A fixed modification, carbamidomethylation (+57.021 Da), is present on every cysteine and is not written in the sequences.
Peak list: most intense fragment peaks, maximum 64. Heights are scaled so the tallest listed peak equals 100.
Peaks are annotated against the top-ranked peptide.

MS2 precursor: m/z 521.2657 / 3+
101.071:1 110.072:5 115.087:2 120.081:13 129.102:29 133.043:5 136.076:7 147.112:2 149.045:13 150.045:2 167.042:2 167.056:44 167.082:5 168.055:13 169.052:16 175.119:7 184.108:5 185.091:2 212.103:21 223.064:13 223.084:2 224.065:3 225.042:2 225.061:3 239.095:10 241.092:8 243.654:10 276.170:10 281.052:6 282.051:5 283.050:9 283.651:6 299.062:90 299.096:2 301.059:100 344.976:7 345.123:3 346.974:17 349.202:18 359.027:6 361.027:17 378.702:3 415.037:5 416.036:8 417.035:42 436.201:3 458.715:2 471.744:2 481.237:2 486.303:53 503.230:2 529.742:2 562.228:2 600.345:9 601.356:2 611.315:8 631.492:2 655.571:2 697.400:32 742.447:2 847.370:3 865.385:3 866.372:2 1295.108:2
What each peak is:
120.081: imm. F
133.043: imm. C(cam)
175.119: y1
243.654: y4 2+
276.170: b2
345.123: internal CPS
349.202: y6 2+
436.201: b3
486.303: y4
529.742: b10-H2O 2+
600.345: y5
697.400: y6
847.370: b8-H2O
865.385: b8
Leading candidate: FKCPSSGTPNPTLR
Confidence: good
Molecular formula: C67H108N20O21S | Precursor mass error: +2.2 ppm | Intensity explained: 23% | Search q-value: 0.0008 | Source protein: Fibroblast growth factor receptor 1 (Fgfr1, P16092) | Location: 176-189 | Protein's organism: Mus musculus | Precursor neutral mass: 1560.775 Da

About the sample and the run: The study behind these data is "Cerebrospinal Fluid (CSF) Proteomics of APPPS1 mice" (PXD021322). The sample derives from Mus musculus. Sample conditions: material: cerebrospinal fluid; time: adult. The digesting enzyme was trypsin. The fragmentation method was HCD, and the measurements were made on Q Exactive.